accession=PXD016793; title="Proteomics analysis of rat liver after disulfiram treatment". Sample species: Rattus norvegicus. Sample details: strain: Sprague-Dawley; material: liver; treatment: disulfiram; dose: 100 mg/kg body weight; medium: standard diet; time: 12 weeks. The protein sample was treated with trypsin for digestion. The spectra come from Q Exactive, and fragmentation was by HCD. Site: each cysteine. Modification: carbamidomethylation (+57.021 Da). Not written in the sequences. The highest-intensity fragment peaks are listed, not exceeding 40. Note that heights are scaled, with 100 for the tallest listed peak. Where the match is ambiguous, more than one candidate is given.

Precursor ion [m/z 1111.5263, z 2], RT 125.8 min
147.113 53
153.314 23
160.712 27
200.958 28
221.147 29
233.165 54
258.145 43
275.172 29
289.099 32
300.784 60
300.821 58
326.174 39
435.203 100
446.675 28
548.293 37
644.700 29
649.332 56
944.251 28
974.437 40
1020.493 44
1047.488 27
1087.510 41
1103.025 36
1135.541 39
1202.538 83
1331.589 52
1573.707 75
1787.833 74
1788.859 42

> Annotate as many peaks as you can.
435.20,y3
1202.54,b10
1573.71,b13
1787.83,b15
649.33,y5
147.11,y1
1331.59,b11
1020.49,y8
258.15,y2-NH3
1087.51,b9
974.44,b8
1135.54,y9
548.29,y4
1103.03,precursor-NH3++
289.10,int CQ
275.17,y2

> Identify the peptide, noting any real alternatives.
RYYGGTEFIDELETLCQK
Estimated probability: 0.99